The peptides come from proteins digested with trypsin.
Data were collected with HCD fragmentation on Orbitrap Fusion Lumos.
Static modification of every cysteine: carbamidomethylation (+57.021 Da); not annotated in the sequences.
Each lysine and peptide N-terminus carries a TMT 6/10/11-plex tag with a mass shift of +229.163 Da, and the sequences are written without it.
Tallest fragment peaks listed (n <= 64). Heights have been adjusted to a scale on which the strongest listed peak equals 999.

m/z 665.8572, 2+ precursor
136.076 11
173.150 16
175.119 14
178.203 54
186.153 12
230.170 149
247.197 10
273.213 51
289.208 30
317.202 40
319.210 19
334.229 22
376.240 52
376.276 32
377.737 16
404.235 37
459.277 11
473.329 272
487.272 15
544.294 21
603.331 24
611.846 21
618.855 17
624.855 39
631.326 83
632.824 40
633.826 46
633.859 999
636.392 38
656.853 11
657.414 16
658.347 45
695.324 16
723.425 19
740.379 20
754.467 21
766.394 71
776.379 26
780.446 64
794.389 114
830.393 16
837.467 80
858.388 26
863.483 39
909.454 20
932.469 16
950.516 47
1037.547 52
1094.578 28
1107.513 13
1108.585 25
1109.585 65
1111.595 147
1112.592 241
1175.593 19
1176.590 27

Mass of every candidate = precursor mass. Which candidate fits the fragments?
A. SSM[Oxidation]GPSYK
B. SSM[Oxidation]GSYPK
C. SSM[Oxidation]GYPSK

Candidate B. b and y ions matched in the spectrum: 5 for A, 9 for B and 5 for C.

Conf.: 99%
Ions assigned:
immonium Y 136.076
tag ion 230.170
a1 289.208
b1 317.202
a2 376.240
y1 376.276
b2 404.235
y2 473.329
b3-64 487.272
b4-64 544.294
b5-64 631.326
prec-64^2+ 633.859
y3 636.392
prec-18^2+ 656.853
b5 695.324
y4 723.425
y5 780.446
b6-64 794.389
a6 830.393
b6 858.388
y6-64 863.483
y7-64 950.516